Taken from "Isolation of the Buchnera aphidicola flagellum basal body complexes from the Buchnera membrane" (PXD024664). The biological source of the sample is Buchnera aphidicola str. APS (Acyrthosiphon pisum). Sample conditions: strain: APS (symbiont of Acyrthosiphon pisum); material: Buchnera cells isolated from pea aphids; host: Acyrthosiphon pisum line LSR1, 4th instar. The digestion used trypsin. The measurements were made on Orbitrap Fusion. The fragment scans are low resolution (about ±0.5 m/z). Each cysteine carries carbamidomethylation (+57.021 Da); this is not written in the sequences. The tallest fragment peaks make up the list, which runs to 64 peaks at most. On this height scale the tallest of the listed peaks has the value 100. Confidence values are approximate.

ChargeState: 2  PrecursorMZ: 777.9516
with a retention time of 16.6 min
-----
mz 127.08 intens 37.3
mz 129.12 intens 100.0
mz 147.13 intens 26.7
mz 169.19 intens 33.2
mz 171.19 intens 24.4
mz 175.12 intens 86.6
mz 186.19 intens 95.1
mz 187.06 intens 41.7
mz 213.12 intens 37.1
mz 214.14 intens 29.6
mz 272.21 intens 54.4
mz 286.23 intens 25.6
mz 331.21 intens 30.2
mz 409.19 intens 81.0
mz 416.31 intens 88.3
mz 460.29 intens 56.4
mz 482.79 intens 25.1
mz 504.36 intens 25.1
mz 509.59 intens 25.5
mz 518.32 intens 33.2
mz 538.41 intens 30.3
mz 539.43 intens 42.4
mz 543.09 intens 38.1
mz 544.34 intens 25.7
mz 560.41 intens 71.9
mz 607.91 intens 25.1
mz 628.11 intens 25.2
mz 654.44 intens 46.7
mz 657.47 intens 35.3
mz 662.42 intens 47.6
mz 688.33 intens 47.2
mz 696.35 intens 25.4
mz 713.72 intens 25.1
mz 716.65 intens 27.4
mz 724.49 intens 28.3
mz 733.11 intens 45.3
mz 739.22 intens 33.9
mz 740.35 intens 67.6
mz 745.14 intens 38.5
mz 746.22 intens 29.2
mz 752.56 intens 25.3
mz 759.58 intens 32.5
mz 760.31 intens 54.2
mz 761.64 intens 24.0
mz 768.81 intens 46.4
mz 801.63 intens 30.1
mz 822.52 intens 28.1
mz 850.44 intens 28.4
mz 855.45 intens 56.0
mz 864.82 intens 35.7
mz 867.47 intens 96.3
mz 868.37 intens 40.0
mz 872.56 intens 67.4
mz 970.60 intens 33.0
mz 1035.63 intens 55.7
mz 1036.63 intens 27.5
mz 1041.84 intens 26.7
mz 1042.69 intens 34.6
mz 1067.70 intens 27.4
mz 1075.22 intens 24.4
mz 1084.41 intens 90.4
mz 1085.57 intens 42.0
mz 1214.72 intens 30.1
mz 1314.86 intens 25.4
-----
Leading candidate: KIVGDGIAIKPSSNR, 99%
Modified residues: none
Elemental formula: C67H119N21O21
Monoisotopic mass: 1553.8889 Da
Precursor mass error: -0.2 ppm
Matched intensity: 24%
Observed mass: 1553.889 Da
Residues whose order the peaks leave open: K1-I2, G4-D5, G6-I7, P11-N14
What each peak is: 175.12 y(1); 560.41 y(5); 607.91 y(12)²⁺; 657.47 y(13)²⁺; 688.33 y(6); 768.81 p-H2O²⁺; 801.63 y(7); 850.44 b(9)-NH3; 867.47 b(9); 868.37 b(9) M+1; 872.56 y(8); 1042.69 y(10); 1214.72 y(12)